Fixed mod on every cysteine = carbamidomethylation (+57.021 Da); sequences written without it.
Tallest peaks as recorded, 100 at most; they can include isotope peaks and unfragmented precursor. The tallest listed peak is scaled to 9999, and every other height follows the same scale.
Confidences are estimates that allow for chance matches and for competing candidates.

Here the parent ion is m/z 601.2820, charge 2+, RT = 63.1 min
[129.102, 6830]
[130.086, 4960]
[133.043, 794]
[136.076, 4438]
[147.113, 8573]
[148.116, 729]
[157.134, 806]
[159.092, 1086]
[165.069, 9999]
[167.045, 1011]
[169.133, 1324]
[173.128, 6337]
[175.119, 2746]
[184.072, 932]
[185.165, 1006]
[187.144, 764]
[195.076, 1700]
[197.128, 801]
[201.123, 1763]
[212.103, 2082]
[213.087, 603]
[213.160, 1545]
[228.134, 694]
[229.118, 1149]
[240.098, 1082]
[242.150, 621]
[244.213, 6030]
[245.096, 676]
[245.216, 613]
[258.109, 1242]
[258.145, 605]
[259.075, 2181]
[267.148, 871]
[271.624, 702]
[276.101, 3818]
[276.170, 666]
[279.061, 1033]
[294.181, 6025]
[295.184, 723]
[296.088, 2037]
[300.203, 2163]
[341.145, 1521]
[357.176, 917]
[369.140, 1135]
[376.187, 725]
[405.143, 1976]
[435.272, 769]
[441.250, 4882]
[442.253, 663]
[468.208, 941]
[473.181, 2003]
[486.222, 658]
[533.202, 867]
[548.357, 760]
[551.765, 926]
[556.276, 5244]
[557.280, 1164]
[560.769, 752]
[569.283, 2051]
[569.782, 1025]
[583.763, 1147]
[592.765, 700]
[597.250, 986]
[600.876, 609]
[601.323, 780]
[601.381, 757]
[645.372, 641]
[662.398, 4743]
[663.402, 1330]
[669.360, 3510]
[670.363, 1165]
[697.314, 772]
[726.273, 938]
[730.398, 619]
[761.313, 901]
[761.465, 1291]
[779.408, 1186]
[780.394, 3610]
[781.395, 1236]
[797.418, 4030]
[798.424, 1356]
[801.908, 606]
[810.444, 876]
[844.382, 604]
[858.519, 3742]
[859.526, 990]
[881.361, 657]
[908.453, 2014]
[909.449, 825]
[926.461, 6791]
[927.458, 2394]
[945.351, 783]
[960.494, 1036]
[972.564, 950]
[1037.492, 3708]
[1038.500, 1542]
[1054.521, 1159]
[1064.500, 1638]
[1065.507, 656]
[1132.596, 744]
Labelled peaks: 147.113 y1 +K, 294.181 y2 +F, 441.250 y3 +F, 556.276 y4 +D, 669.360 y5 +L, 797.418 y6 +Q, 926.461 y7 +E, 1054.521 y8 +Q, 276.101 b2 +M(ox)Q, 405.143 b3 +E, 533.202 b4 +Q, 761.313 b6 +LD, 129.102 y1-H2O, 130.086 y1-NH3, 276.170 y2-H2O, 779.408 y6-H2O, 780.394 y6-NH3, 908.453 y7-H2O, 1037.492 y8-NH3, 212.103 b2-CH4SO, 259.075 b2-NH3, 341.145 b3-CH4SO, 697.314 b6-CH4SO, 844.382 b7-CH4SO, 569.283 precursor-CH4SO²⁺, 592.765 precursor-NH3²⁺, 357.176 internal QLD, 376.187 internal LDF, 486.222 internal EQLD, 148.116 y1 13C, 295.184 y2 13C, 442.253 y3 13C, 557.280 y4 13C, 569.782 precursor-CH4SO²⁺ 13C, 670.363 y5 13C, 781.395 y6-NH3 13C, 798.424 y6 13C, 909.449 y7-H2O 13C, 927.458 y7 13C, 1038.500 y8-NH3 13C
Suggested sequence: M(ox)QEQLDFFK
Reliability: 0.99
Mods: oxidation on M1 | Molecular formula: C54H80N12O17S | Cleavages seen: 8 of 8 | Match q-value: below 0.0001 | Protein: Phospholipase B-like (EHI_097630, C4M934) | Protein positions: 108-116

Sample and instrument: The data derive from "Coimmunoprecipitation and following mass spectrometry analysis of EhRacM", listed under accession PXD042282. The sample was obtained from Entamoeba histolytica HM-1:IMSS. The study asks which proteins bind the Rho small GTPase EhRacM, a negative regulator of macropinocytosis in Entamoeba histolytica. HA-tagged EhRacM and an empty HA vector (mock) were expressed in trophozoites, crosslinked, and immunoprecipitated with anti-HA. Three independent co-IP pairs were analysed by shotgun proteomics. Proteins were proteolysed with trypsin. The instrument used was Orbitrap Fusion Lumos.